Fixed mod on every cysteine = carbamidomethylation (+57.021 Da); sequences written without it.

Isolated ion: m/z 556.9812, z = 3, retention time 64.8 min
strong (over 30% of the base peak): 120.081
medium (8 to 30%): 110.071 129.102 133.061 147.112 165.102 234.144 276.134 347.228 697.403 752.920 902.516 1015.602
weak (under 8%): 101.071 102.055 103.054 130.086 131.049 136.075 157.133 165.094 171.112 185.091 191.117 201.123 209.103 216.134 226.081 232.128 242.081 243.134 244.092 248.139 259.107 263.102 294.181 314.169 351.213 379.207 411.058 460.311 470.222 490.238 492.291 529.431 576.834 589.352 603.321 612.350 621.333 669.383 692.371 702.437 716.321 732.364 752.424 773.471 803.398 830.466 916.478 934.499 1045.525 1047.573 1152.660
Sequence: FQGLAHLEALEILSK
Confidence: near certain, 99%
Mods: none
Molecular formula: C77H125N19O22
Calculated mass: 1667.9247 Da
Precursor error: -1.7 ppm
Intensity explained: 66%
Cleavages seen: 12 of 14
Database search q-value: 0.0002
Protein match: Protein FAM114A2-like (LOC116308794, A0A6P8J5Y7)
Residues: 441-455
Measured neutral mass: 1667.922 Da
Order taken from the database: F1-Q2, G3-L4
Assigned peaks: y1 +K 147.11; y2 +S 234.14; y3 +L 347.23; y4 +I 460.31; y5 +E 589.35; y6 +L 702.44; y7 +A 773.47; y8 +E 902.52; y9 +L 1015.60; y10 +H 1152.66; y10++ 576.83; y11++ +A 612.35; y13++ +GL 697.40; b2 +FQ 276.13; y1-H2O 129.10; y1-NH3 130.09; y2-H2O 216.13; y14-H2O++ 752.42; b2-NH3 259.11; a2 248.14; GL internal 171.11; LS internal 201.12; AH internal 209.10; LE internal 243.13; LEA internal 314.17; GLAH internal 379.21; immonium Q 101.07; immonium E 102.06; immonium H 110.07; immonium F 120.08

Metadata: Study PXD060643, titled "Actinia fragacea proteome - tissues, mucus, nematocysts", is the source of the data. This one is from Actinia fragacea. SDT lysis with sonication (tissues homogenised), FASP with trypsin digestion, C18 desalting; nano-LC-MS/MS on PepMap C18 column, Q Exactive HF, positive mode, data-dependent top-15 acquisition. Sample details: extract: SDT buffer protein extract, trypsin digest. The proteins were cleaved with trypsin. Tandem mass spectra were obtained on Q Exactive HF.